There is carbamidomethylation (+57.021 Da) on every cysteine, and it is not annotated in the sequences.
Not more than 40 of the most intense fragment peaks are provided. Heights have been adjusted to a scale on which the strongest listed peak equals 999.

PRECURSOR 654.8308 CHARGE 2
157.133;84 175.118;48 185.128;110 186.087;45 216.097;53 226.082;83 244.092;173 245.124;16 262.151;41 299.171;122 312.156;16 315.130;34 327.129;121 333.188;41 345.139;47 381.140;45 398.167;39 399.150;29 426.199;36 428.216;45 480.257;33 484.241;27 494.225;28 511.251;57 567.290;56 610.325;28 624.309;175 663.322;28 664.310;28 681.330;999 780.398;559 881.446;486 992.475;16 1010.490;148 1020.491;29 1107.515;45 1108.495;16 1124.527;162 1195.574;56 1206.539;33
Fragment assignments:
mz,ion
175.118,y1 +R
262.151,y2 +S
333.188,y3 +A
480.257,y4 +F
567.290,y5 +S
624.309,y6 +G
681.330,y7 +G
780.398,y8 +V
881.446,y9 +T
1010.490,y10 +E
1124.527,y11 +N
1195.574,y12 +A
185.128,b2 +LA
299.171,b3 +N
428.216,b4 +E
245.124,y2-NH3
663.322,y7-H2O
664.310,y7-NH3
992.475,y10-H2O
1107.515,y11-NH3
511.251,b5-H2O
610.325,b6-H2O
157.133,a2
186.087,int AN
216.097,int NE-CO
226.082,int NE-H2O
244.092,int NE
315.130,int ANE
327.129,int NET-H2O
345.139,int NET
Peptide candidates:
- LANETVGGSFASR [very high]
Calculated mass: 1307.6470 Da
Matched intensity: 93%
Bonds covered: 12 of 12
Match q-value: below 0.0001
From protein: Peptidase M16 (B9G79_13245, A0A1Z3NAK2)
Order taken from the database: none

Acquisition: Sample conditions: organism: Bdellovibrio bacteriovorus; material: cells; extract: whole cell extract; method: Q Exactive, HCD, 120 min gradient. The protease here was trypsin. Fragment ions were generated by HCD.